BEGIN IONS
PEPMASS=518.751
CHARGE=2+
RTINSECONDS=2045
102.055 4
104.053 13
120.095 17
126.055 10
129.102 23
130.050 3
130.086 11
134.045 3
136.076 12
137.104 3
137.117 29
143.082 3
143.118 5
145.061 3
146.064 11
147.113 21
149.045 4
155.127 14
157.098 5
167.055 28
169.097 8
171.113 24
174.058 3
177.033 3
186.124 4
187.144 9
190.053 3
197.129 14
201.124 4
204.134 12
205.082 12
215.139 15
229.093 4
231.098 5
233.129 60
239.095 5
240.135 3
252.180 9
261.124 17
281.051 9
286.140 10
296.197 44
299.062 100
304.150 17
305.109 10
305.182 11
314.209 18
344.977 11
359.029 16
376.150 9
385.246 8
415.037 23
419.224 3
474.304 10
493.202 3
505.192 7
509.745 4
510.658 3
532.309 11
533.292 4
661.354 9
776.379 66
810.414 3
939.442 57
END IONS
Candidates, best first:
1. PYDELNTGK	99%
Modifications: none; Molecular formula: C45H69N11O17; Monoisotopic mass: 1035.4873 Da; Intensity explained: 38%; Protein match: Myoferlin (MYOF, Q9NZM1); Protein positions: 519-527; Protein's organism: Homo sapiens; Observed mass: 1035.487 Da; Order not shown by the fragments: none
Matched peaks: 102.055 = immonium E, 129.102 = y1-H2O, 130.086 = y1-NH3, 136.076 = immonium Y, 147.113 = y1, 186.124 = y2-H2O, 204.134 = y2, 233.129 = a2, 261.124 = b2, 305.182 = y3, 376.150 = b3, 419.224 = y4, 505.192 = b4, 509.745 = p-H2O^2+, 532.309 = y5, 661.354 = y6, 776.379 = y7, 939.442 = y8

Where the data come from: This one is from Homo sapiens. The sample: material: cells; strain: 143B.TK- and its rho0 derivative (mixed); method: SILAC labelling, Q Exactive; silac mix: rho0 cells versus parental 143B.TK- cells. Fragment ions were generated by HCD.